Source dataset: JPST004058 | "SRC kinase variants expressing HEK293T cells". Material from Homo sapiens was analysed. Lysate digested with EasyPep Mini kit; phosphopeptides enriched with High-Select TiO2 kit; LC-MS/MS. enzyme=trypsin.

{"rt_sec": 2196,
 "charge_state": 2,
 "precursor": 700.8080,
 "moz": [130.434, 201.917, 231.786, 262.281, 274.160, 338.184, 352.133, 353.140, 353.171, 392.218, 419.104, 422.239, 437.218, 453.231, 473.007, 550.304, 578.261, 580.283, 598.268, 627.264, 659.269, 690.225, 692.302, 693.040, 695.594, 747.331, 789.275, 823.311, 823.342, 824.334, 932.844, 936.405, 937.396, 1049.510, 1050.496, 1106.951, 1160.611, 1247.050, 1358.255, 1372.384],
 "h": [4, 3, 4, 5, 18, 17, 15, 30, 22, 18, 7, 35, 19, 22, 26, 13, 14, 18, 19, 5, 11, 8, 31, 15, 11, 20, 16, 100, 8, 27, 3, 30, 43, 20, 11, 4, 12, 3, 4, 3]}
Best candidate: YGMLLY(ph)QNYR
Estimated confidence: 0.98
Modifications: phosphorylation on Y6; Precursor error: +1.3 ppm; Matched intensity: 33%; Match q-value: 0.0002; Protein match: Growth factor receptor-bound protein 10 (GRB10, Q13322)
Annotated peaks: y2 = 338.18 | y4 = 580.28 | y5 = 823.31 | y6 = 936.41 | b3 = 352.13 | precursor-NH3++ = 692.30 | internal-LLY(ph)Q = 598.27